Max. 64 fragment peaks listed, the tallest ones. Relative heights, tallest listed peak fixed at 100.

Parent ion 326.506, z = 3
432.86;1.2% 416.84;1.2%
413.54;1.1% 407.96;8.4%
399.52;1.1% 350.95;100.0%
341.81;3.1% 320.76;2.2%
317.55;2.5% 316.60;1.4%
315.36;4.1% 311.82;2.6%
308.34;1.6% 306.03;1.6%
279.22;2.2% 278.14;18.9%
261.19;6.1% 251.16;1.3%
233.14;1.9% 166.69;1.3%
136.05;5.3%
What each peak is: b2-17 = 261.19, b2 = 278.14, prec-18^3 = 320.76, y7-18^2 = 341.81, y7^2 = 350.95, y8^2 = 407.96
Rank 1: YNPAAEGKK, probability 90%
PTMs: none
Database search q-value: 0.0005
Source protein: Pyruvate:ferredoxin oxidoreductase (SAMN02745229_01393, A0A1M5XY24)
Location: 1106-1114
Residues the ladder does not order: P3-K9

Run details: Enzyme used for proteolysis: trypsin. MS/MS fragmentation: CID. Fragment tolerance: 0.5 m/z.